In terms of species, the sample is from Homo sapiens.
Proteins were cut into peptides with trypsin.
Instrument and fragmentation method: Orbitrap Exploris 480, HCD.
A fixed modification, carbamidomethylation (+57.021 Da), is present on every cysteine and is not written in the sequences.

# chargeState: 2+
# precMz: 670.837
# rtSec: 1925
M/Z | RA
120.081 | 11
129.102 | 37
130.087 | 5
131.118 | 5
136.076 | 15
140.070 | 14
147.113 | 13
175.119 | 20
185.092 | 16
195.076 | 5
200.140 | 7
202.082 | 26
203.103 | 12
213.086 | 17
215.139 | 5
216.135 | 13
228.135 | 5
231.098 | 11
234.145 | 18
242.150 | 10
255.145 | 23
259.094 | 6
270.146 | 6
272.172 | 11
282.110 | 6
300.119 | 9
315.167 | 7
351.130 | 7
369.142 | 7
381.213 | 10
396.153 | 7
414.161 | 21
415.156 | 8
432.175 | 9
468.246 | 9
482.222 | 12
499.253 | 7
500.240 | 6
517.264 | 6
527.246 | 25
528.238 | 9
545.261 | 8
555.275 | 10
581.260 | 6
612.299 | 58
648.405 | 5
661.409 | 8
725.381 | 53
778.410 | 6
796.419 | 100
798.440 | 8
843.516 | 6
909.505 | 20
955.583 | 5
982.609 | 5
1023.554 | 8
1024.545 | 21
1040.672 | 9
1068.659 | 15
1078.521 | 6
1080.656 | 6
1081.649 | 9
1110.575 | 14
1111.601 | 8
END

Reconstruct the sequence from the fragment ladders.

Precursor m/z = 670.837, charge = 2+, neutral mass = 1339.659 Da.

y ladder (C-terminus first), start = water + proton (19.018):
y1 147.113: +128.095 = K
y2 234.145: +87.032 = S
y3 381.213: +147.068 = F
y4 468.246: +87.033 = S
y5 555.275: +87.029 = S
y6 612.299: +57.024 = G
y7 725.381: +113.082 = L/I
y8 796.419: +71.038 = A
y9 909.505: +113.086 = L/I
y10 1023.554: +114.049 = N
y11 1110.575: +87.021 = S
Difference between MH+ and the last y ion: 230.09 = a gap, perhaps E + T, or M + V

From the N-terminus, the b series, with one proton (1.007) as its origin:
b2 231.098: +230.091 = a gap, perhaps E + T, or M + V
b4 432.175: +201.077 = a gap, perhaps N + S
b5 545.261: +113.086 = L/I

Partial sequence: [230.091 Da]SNLALGSSFSK. Mass does not tell L from I, so L stands for either.

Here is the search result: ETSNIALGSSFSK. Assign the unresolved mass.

230.091 = ET (calculated 230.090)
The whole peptide comes to 1339.662 Da, against 1339.659 measured.

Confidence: 0.99
Annotation: 147.113 is y1; 234.145 is y2; 381.213 is y3; 468.246 is y4; 555.275 is y5; 612.299 is y6; 725.381 is y7; 796.419 is y8; 909.505 is y9; 1023.554 is y10; 1110.575 is y11; 231.098 is b2; 432.175 is b4; 545.261 is b5; 129.102 is y1-H2O; 130.087 is y1-NH3; 216.135 is y2-H2O; 778.410 is y8-H2O; 213.086 is b2-H2O; 300.119 is b3-H2O; 414.161 is b4-H2O; 527.246 is b5-H2O; 203.103 is a2; 517.264 is a5; 200.140 is int(NI-CO); 202.082 is int(SN); 228.135 is int(NI); 242.150 is int(ALG); 315.167 is int(SNI); 120.081 is Imm-F